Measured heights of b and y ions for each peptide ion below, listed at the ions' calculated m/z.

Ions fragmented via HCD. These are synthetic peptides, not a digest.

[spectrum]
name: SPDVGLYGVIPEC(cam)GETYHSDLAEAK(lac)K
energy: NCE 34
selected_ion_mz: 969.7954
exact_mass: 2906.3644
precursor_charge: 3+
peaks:
pk 147.113 21 [y1] | pk 185.092 20 [b2] | pk 300.119 100 [b3] | pk 347.229 37 [y2] | pk 399.187 17 [b4] | pk 418.266 19 [y3] | pk 456.209 19 [b5] | pk 467.248 8 [y8 2+] |
pk 547.309 13 [y4] | pk 569.293 16 [b6] | pk 618.346 14 [y5] | pk 731.430 15 [y6] | pk 732.354 9 [y12 2+] | pk 732.356 9 [b7] | pk 789.378 7 [b8] | pk 888.446 17 [b9] |
pk 933.489 31 [y8] | pk 1070.548 29 [y9] | pk 1233.611 19 [y10] | pk 1334.659 12 [y11] | pk 1520.723 6 [y13]

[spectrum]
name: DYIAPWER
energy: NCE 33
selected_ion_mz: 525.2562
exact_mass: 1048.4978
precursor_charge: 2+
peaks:
pk 175.119 19 [y1] | pk 279.098 61 [b2] | pk 294.150 21 [y4 2+] | pk 304.162 4 [y2] | pk 329.669 2 [y5 2+] | pk 392.182 14 [b3] | pk 463.219 2 [b4] | pk 490.241 7 [y3] |
pk 587.294 90 [y4] | pk 658.331 100 [y5] | pk 771.415 64 [y6] | pk 934.478 2 [y7]

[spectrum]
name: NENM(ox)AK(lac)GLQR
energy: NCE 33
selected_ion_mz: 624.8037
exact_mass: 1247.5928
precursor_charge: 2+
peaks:
pk 175.119 38 [y1] | pk 244.093 44 [b2] | pk 303.178 24 [y2] | pk 358.136 11 [b3] | pk 416.262 10 [y3] | pk 446.239 5 [y7 2+] | pk 473.283 100 [y4] | pk 503.261 4 [y8 2+] |
pk 505.171 8 [b4] | pk 576.208 3 [b5] | pk 673.399 58 [y5] | pk 744.436 78 [y6] | pk 891.472 20 [y7] | pk 1005.515 31 [y8] | pk 1134.557 2 [y9]